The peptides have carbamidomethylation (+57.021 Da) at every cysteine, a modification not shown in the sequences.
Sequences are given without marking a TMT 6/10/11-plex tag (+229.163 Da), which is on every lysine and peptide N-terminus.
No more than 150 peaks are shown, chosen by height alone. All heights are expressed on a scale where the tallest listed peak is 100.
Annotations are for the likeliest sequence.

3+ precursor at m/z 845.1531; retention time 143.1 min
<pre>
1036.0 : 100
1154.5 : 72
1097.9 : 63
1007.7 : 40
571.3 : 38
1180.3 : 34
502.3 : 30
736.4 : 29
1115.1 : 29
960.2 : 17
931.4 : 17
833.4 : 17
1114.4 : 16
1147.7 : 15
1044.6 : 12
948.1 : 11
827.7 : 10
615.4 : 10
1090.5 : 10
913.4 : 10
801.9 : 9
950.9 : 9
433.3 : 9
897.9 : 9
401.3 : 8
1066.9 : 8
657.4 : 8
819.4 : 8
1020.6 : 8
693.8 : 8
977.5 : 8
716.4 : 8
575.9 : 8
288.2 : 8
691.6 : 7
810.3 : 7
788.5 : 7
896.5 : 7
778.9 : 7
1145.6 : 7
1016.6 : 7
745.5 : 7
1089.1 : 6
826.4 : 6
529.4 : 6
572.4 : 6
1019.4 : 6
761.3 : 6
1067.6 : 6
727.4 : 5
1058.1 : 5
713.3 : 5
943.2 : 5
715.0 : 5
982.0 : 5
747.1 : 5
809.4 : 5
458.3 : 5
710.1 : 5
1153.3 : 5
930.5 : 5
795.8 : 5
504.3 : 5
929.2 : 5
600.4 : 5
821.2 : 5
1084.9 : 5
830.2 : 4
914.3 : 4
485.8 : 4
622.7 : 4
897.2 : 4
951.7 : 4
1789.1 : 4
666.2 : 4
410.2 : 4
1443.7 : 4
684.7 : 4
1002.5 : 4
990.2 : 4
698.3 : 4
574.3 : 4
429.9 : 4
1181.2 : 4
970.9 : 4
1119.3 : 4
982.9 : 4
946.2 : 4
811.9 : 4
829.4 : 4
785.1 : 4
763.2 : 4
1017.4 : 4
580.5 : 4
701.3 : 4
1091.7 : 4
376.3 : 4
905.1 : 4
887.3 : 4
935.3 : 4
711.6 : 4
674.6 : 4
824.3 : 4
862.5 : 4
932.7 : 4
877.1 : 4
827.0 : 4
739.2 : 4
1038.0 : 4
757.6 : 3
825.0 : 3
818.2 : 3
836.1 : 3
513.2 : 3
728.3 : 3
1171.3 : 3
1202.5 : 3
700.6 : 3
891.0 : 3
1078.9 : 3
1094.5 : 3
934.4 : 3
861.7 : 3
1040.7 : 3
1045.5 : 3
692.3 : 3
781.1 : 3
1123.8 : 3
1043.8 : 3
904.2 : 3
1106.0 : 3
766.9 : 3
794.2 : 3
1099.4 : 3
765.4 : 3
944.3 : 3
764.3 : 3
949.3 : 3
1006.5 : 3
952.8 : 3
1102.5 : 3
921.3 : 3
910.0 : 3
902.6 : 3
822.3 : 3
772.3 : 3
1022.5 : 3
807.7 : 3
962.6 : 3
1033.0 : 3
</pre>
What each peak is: y2 = 288.2 | y3 = 401.3 | y4 = 502.3 | y5 = 615.4 | y6 = 716.4 | y8 = 931.4 | y9 = 1044.6 | y13^2 = 693.8 | y14 = 1443.7 | y15^2 = 778.9 | y19^2 = 982.0 | b2 = 458.3 | b3 = 571.3 | b5 = 765.4 | b6 = 862.5 | b7 = 977.5 | b8 = 1090.5 | b9 = 1147.7 | b14^2 = 801.9 | b17^2 = 960.2 | b19^2 = 1066.9 | b21^2 = 1180.3 | b11-H2O^2 = 657.4 | b13-H2O^2 = 736.4 | b17-H2O^2 = 950.9 | b18-H2O^2 = 1007.7 | b3 13C = 572.4 | y9 13C = 1045.5 | b8 13C = 1091.7
Ranking: {"VELPPPDLGPSSALSQTLTLLR": "99%"}
PTMs: only the fixed ones; Molecular formula: C111[13C]4H194N27[15N]O35; Precursor mass error: +0.3 ppm; Explained intensity: 31%; Cleavages seen: 15 of 21; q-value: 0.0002; From protein: Conserved oligomeric Golgi complex subunit 6 (Cog6, Q8R3I3); Position in protein: 429-450; Protein's organism: Mus musculus; Residues the ladder does not order: V1-E2, P10-A13, S15-Q16

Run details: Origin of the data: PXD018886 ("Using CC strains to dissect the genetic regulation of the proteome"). Organism of origin: Mus musculus. Liver proteomes from male and female mice of 58 Collaborative Cross inbred strains were profiled to study genetic and sex regulation of protein abundance and map protein QTLs. Samples were multiplexed in twelve TMT11plex sets with a pooled reference channel, each fractionated before LC-MS/MS. Sample conditions: material: liver; strain: Collaborative Cross inbred strains (mixed); mixed: 10 Collaborative Cross mice of both sexes plus pooled reference channel. Proteins were digested with trypsin. Spectra were recorded on Orbitrap Fusion Lumos using CID fragmentation. Expect fragment mass errors of up to 0.5 m/z.